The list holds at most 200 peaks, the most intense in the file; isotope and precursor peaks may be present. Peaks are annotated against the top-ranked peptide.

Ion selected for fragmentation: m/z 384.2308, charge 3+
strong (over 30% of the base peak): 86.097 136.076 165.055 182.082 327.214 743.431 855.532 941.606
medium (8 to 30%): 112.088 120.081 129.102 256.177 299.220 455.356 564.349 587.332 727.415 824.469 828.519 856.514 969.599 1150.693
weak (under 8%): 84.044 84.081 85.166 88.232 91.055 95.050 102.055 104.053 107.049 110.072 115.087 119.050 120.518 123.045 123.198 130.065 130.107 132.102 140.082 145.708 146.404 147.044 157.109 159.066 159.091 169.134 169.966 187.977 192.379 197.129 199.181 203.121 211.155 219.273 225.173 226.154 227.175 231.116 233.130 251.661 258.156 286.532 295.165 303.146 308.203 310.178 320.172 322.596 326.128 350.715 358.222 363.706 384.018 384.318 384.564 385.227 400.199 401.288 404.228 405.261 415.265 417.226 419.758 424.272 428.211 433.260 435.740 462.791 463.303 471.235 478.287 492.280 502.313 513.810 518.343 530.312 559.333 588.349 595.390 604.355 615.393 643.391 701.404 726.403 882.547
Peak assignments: y1 182.082, y2 295.165, y4 564.349, y5 727.415, y6 824.469, b2 256.177, b3 327.214, b4 424.272, b5 587.332, b6 743.431, b7 856.514, b8 969.599, y6-NH3²⁺ 404.228, b2-NH3²⁺ 120.081, b6-NH3 726.403, b6-NH3²⁺ 363.706, b7-H2O²⁺ 419.758, a3 299.220, a5 559.333, a7 828.519, a8 941.606, internal IL-CO 199.181, internal IL 227.175, internal YR 320.172, internal PYR 417.226, internal YRI 433.260, internal PYRI 530.312, internal PYRIL 643.391, L/I immonium 86.097, R-NH3 immonium 112.088, Y immonium 136.076
Assignment: RVAPYRILY
Estimated confidence: 0.99
Molecular formula: C55H87N15O12; Theoretical neutral mass: 1149.6659 Da; Precursor mass error: +4.1 ppm; Explained intensity: 69%; Bond coverage: 7 of 8; From protein: TBC1 domain family member 9 (TBC1D9, Q6ZT07); Location: 59-67; Measured neutral mass: 1149.671 Da; Stretches of unproven order: R1-V2

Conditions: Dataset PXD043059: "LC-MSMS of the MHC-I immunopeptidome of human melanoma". The material is from Homo sapiens. Recorded for this sample: extract: MHC class I immunoprecipitated peptides. The workflow contained no protease digestion step. The spectra were recorded on orbitrap.